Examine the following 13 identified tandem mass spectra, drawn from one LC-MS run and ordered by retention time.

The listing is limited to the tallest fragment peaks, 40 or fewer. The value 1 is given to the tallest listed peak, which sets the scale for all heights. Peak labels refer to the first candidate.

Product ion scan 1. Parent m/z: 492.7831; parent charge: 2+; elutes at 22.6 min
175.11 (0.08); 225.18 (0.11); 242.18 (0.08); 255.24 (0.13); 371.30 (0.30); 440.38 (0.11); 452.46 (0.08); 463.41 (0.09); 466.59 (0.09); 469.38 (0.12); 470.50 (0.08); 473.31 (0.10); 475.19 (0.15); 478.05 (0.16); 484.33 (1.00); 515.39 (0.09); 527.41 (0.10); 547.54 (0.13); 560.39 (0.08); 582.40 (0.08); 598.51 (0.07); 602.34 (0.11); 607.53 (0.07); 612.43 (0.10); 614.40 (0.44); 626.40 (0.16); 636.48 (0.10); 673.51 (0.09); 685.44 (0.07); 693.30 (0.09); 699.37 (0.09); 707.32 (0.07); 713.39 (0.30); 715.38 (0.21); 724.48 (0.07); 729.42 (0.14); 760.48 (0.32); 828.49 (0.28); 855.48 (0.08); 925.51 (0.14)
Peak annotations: y1 175.11 | y5 515.39 | y6 614.40 | y7 729.42 | y8 828.49 | b3 371.30 | b5 527.41 | b6 626.40 | b7 713.39 | b4-H2O 452.46 | a6 598.51 | a7 685.44 | y2-NH3 or b5-H2O++ 255.24
Likeliest peptide: RVDVGVSPR (99%)
Modified residues: none | Chemical formula: C41H73N15O13 | Backbone bonds with an ion: 8 of 8

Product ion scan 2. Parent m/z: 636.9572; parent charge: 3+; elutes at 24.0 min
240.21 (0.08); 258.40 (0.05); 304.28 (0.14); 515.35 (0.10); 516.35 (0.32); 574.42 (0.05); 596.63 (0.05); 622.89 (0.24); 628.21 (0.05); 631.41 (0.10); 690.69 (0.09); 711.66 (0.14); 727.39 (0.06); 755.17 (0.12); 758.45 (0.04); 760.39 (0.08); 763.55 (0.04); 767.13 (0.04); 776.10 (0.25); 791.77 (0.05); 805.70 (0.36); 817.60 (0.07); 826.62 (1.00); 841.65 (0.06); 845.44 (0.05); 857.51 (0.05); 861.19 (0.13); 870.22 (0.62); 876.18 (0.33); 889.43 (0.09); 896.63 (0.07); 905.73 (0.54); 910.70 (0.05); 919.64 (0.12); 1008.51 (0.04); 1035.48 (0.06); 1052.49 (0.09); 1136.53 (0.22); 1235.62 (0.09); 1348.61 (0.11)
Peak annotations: y2 304.28 | y4 516.35 | y6 760.39 | y7 889.43 | y8 1052.49 | y11++ 711.66 | y12++ 776.10 | y13++ 826.62 | y14++ 876.18 | y15++ 919.64 | b3 258.40 | b7 758.45 | b8 857.51 | y8-NH3 1035.48 | y12-H2O++ 767.13 | y13-H2O++ 817.60 | y15-H2O++ 910.70 | b3-H2O 240.21 | a6 574.42
Likeliest peptide: ASVTENRVYEEDPDER (99%)
Modified residues: none | Chemical formula: C78H121N23O33 | Backbone bonds with an ion: 11 of 15

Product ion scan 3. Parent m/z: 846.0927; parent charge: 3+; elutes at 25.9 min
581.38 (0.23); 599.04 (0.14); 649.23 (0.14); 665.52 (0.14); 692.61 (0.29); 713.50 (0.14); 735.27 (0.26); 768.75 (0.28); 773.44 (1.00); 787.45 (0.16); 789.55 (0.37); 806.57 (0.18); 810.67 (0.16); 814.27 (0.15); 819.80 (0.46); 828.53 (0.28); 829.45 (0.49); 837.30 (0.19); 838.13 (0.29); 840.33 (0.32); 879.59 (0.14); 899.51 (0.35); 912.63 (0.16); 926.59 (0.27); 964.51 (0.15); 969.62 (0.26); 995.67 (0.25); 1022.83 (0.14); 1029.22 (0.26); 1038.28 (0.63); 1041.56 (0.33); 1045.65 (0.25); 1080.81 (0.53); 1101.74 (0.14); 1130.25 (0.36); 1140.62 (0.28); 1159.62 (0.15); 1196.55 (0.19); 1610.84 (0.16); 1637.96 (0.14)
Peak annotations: y8 789.55 | y9 926.59 | y10 1041.56 | y11 1140.62 | y16 1637.96 | y16++ 819.80 | y18++ 912.63 | y19++ 969.62 | y20++ 1038.28 | y20+++ 692.61 | b6 713.50 | b8 899.51 | b11 1196.55 | b11++ 599.04 | b12++ 649.23 | b15 1610.84 | b19++ 995.67 | b21++ 1080.81 | b22++ 1130.25 | y16-H2O++ 810.67 | y20-H2O++ 1029.22 | b5-H2O 581.38 | y21+++ or y14++ 735.27 | parent-H2O+++ 840.33
Likeliest peptide: GYIKHNGEPAETVVDHGQGVAVMK (99%)
Modified residues: none | Chemical formula: C110H174N32O35S | Backbone bonds with an ion: 13 of 23

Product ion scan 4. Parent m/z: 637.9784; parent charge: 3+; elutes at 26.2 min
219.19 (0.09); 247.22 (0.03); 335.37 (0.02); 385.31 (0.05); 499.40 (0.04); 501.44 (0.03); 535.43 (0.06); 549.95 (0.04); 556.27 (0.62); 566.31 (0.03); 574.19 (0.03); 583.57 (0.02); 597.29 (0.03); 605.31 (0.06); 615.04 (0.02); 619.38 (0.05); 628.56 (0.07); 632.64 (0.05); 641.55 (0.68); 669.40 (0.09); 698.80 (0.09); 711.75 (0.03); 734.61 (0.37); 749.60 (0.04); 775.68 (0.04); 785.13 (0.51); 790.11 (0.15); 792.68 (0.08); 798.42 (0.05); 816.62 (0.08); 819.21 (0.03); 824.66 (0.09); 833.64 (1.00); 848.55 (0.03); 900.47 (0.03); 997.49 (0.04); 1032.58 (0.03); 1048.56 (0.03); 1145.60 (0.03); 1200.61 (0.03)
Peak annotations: y5 501.44 | y7 669.40 | y7++ 335.37 | y10++ 535.43 | y12++ 641.55 | y13++ 698.80 | y14++ 734.61 | y15++ 785.13 | y16++ 833.64 | y16+++ 556.27 | b2 247.22 | a2 219.19 | y16-H2O++ or b16-H2O++ 824.66
Likeliest peptide: VFPTADPDRDEPASPAAR (99%)
Modified residues: none | Chemical formula: C82H126N24O29 | Backbone bonds with an ion: 8 of 17

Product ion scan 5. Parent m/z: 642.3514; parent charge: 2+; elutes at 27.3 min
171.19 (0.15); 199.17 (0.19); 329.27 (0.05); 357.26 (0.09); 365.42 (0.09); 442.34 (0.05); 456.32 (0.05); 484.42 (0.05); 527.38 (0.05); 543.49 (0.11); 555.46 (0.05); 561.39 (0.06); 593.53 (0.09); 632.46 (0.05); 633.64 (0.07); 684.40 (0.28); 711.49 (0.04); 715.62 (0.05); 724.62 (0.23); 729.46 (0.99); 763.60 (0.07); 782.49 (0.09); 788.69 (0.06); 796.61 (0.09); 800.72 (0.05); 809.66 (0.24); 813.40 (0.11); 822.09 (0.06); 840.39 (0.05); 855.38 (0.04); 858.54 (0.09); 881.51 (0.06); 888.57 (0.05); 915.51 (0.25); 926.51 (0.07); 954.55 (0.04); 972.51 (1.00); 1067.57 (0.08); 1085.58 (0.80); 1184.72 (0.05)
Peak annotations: y5 561.39 | y6 632.46 | y7 729.46 | y7++ 365.42 | y8 858.54 | y9 915.51 | y10 972.51 | y11 1085.58 | y11++ 543.49 | y12 1184.72 | b2 199.17 | b6 555.46 | y7-H2O 711.49 | y8-H2O 840.39 | y10-H2O 954.55 | y11-H2O 1067.57 | a2 171.19 | a6 527.38 | parent-H2O++ 633.64
Likeliest peptide: VVIGGEPAGRETV (99%)
Modified residues: none | Chemical formula: C55H94N16O19 | Backbone bonds with an ion: 8 of 12

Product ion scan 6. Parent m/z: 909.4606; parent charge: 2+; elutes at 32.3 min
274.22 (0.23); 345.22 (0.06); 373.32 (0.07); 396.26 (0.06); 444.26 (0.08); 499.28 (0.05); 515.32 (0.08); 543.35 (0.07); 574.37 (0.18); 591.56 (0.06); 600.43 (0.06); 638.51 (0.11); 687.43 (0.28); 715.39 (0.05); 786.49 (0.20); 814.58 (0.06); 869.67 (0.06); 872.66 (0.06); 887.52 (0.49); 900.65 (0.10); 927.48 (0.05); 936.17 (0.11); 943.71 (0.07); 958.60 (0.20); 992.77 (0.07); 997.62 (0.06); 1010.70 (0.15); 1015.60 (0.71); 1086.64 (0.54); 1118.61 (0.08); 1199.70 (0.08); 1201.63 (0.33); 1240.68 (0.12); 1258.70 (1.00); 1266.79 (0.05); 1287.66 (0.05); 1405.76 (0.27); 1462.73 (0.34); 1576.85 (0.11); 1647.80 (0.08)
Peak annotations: y2 274.22 | y5 574.37 | y6 687.43 | y7 786.49 | y8 887.52 | y9 958.60 | y10 1015.60 | y11 1086.64 | y12 1201.63 | y13 1258.70 | y14 1405.76 | y15 1462.73 | y16 1576.85 | y17 1647.80 | y8-H2O 869.67 | y10-H2O 997.62 | y10-H2O++ 499.28 | y13-H2O 1240.68 | b5-NH3 396.26 | b6-NH3 543.35 | b7-NH3 600.43 | b8-NH3 715.39 | parent-H2O++ 900.65
Likeliest peptide: AVANGFGDAGATVINADVR (99%)
Modified residues: none | Chemical formula: C77H124N24O27 | Backbone bonds with an ion: 14 of 18

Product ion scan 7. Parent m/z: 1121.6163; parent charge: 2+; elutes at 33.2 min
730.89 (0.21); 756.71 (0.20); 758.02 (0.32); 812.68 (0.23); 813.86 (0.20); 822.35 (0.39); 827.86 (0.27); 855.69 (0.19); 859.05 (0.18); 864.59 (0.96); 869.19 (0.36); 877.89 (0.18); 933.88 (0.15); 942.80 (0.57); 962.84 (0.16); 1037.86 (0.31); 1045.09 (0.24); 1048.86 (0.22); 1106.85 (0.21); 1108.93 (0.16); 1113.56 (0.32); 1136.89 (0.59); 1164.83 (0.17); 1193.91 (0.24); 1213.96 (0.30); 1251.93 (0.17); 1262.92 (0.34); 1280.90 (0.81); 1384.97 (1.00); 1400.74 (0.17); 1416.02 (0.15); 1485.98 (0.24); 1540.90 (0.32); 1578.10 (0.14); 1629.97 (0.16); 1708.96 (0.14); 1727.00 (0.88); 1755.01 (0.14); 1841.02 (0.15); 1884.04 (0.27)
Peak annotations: y8 962.84 | y10 1106.85 | y13 1416.02 | b6 756.71 | b7 827.86 | b9 1037.86 | b10 1136.89 | b11 1193.91 | b12 1280.90 | b14 1540.90 | b16 1755.01 | b17 1884.04 | b17++ 942.80 | b19++ 1048.86 | b12-H2O 1262.92 | a10 1108.93
Likeliest peptide: LAHRYDAPIVGSPYTIELVK (99%)
Modified residues: none | Chemical formula: C104H164N26O29 | Backbone bonds with an ion: 10 of 19

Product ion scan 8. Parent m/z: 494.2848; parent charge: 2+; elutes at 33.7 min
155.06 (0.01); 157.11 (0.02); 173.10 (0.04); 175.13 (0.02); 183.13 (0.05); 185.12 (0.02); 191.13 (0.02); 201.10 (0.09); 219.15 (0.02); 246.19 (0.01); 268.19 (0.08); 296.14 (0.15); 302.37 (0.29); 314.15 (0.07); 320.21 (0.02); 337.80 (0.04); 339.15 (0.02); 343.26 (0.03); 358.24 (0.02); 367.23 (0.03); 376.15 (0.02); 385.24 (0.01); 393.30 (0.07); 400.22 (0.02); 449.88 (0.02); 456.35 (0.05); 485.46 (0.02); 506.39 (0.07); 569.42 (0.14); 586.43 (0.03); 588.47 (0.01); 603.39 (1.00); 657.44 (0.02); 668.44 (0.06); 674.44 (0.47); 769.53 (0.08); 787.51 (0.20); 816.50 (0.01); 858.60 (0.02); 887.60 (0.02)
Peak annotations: y1 175.13 | y2 246.19 | y3 393.30 | y4 506.39 | y5 603.39 | y5++ 302.37 | y6 674.44 | y6++ 337.80 | y7 787.51 | b2 201.10 | b3 314.15 | b4 385.24 | y5-NH3 586.43 | y7-H2O 769.53 | b2-H2O 183.13 | b3-H2O 296.14 | b4-H2O 367.23 | a2 173.10 | parent-H2O++ 485.46
Likeliest peptide: EAIAPLFAR (99%)
Modified residues: none | Chemical formula: C46H74N12O12 | Backbone bonds with an ion: 7 of 8

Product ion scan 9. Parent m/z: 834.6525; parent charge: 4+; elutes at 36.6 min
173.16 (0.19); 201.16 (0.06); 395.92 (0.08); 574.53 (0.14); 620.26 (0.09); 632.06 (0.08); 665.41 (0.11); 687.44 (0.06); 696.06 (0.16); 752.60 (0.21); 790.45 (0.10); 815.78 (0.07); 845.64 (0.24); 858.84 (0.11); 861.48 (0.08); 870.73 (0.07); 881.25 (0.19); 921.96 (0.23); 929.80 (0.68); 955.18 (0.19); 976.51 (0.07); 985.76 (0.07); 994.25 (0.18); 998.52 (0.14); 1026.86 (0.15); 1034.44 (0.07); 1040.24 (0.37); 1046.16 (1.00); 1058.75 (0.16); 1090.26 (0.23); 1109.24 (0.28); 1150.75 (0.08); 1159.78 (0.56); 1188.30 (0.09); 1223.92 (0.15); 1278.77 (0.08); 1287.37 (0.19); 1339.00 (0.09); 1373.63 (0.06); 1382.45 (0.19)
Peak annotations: y7 790.45 | y7++ 395.92 | y9 1034.44 | y10++ 574.53 | y11++ 632.06 | y12++ 696.06 | y13++ 752.60 | y14++ 845.64 | y15++ 881.25 | y16++ 929.80 | y16+++ 620.26 | y17++ 994.25 | y18++ 1058.75 | y19++ 1109.24 | y20++ 1159.78 | y21++ 1223.92 | y23++ 1339.00 | y24++ 1382.45 | y24+++ 921.96 | y25+++ 955.18 | y27+++ 1026.86 | y28+++ 1046.16 | b2 201.16 | y20-H2O++ 1150.75 | a2 or b4++ 173.16 | y28-H2O+++ or y28-NH3+++ 1040.24
Likeliest peptide: SLGSEVSTEKTTEEPAWLQDLEDTTERAGR (99%)
Modified residues: none | Chemical formula: C139H223N39O56 | Backbone bonds with an ion: 19 of 29

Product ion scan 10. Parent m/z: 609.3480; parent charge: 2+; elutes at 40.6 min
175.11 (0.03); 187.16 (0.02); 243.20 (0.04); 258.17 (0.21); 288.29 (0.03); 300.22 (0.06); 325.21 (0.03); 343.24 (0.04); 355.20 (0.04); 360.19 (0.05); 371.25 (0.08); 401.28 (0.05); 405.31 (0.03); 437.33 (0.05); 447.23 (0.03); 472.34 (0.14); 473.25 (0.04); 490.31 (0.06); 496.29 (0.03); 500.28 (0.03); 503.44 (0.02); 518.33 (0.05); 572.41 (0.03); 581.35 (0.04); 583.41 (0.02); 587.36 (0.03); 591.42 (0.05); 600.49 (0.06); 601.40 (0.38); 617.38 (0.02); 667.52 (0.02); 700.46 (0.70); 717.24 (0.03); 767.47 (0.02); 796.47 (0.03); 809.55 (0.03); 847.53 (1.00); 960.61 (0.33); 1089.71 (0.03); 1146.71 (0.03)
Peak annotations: y1 175.11 | y2 288.29 | y3 401.28 | y4 472.34 | y5 601.40 | y6 700.46 | y7 847.53 | y8 960.61 | y9 1089.71 | y10 1146.71 | b3 258.17 | b4 371.25 | b5 518.33 | b6 617.38 | y5-H2O 583.41 | b5-H2O 500.28 | a4 343.24 | a5 490.31 | parent-H2O++ 600.49 | y4 isotope 473.25
Likeliest peptide: AGELFVEALLR (99%)
Modified residues: none | Chemical formula: C56H92N14O16 | Backbone bonds with an ion: 10 of 10

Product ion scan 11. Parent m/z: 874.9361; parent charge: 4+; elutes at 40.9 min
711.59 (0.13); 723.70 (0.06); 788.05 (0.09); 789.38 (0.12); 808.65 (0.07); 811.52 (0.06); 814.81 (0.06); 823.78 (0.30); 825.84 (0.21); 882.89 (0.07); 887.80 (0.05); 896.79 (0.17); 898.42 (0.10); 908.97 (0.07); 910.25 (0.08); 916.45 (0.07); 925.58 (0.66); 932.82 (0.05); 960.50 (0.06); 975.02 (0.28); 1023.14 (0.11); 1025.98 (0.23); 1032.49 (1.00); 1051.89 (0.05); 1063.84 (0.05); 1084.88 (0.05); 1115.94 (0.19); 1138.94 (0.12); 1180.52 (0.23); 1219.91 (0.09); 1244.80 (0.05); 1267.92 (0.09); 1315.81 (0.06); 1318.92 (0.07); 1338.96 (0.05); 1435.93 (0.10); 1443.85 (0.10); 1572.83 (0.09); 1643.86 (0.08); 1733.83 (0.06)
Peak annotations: y8 823.78 | y10 1025.98 | y11 1138.94 | y12 1267.92 | y13 1338.96 | y14 1435.93 | y16++ 825.84 | b13 1443.85 | b14 1572.83 | b15 1643.86 | b22++ 1180.52 | b21++ or b10 1115.94
Likeliest peptide: SLKFDNTTAHNDVEAFGVDPAELTTLGEHLGVV (90%)
Modified residues: none | Chemical formula: C154H238N40O53 | Backbone bonds with an ion: 10 of 32

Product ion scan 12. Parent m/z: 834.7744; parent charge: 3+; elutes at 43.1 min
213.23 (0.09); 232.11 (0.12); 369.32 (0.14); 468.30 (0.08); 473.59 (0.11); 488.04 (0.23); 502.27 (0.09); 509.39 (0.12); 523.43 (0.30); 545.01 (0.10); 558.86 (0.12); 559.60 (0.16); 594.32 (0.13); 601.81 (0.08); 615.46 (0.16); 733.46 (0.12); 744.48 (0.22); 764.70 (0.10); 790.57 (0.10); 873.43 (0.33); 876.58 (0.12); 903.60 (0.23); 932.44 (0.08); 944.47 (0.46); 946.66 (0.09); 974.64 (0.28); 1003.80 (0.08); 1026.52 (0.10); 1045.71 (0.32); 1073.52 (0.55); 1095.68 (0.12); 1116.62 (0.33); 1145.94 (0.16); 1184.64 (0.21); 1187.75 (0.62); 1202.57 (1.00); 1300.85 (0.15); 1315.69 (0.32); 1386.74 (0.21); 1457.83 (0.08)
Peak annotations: y2 232.11 | y4 468.30 | y5 615.46 | y6 744.48 | y7 873.43 | y8 944.47 | y9 1073.52 | y10 1202.57 | y10++ 601.81 | y11 1315.69 | y12 1386.74 | y13 1457.83 | y23++ 1145.94 | b2 213.23 | b8 733.46 | b9 790.57 | b10 903.60 | b11 974.64 | b11++ 488.04 | b12 1045.71 | b12++ 523.43 | b13 1116.62 | b13++ 558.86 | b14 1187.75 | b14++ 594.32 | b15 1300.85 | y10-H2O 1184.64 | y17-H2O++ 876.58 | a11 946.66 | b4 or y3 369.32
Likeliest peptide: VIVGGHGLGLAAAAIEEAEEFVHGR (99%)
Modified residues: none | Chemical formula: C111H176N32O34 | Backbone bonds with an ion: 16 of 24

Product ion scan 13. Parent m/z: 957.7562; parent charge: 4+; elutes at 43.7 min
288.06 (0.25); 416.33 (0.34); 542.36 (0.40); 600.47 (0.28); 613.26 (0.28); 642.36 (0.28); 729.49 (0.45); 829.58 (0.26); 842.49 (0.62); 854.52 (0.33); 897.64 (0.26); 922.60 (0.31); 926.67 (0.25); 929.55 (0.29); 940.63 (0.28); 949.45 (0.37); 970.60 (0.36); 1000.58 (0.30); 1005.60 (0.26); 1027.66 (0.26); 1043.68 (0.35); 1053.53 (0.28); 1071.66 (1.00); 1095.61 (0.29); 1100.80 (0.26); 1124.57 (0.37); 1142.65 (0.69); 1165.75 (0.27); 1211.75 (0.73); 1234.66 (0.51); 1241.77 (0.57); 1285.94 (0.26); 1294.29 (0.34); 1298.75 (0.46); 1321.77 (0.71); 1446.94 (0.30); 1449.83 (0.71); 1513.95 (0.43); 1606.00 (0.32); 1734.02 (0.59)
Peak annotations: y4 416.33 | y6 600.47 | y7 729.49 | y8 842.49 | y9 970.60 | y10 1071.66 | y11 1234.66 | y12 1321.77 | y13 1449.83 | y15 1606.00 | y17 1734.02 | y26++ 1294.29 | b7 542.36 | b8 613.26 | b10 829.58 | b13 1142.65 | b14 1241.77 | b11-H2O 940.63 | b12-H2O or y10-H2O 1053.53
Likeliest peptide: TGAAAAVATDELAVPDATSLGIVGAGVQSYTQLEAIAAVR (90%)
Modified residues: none | Chemical formula: C166H275N45O58 | Backbone bonds with an ion: 16 of 39

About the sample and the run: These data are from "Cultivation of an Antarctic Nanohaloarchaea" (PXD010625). The sample: run type: fraction series; organism: Candidatus Nanohaloarchaeum antarcticus with Halorubrum lacusprofundi (enrichment co-culture); material: cells (whole cell protein extract); extract: SDS-PAGE gel slice, in-gel trypsin digest; fraction: gel slice below 52 kDa. Digest: trypsin. MS used: Orbitrap Fusion Lumos. Low-resolution MS/MS; allow 0.5 m/z on fragment masses.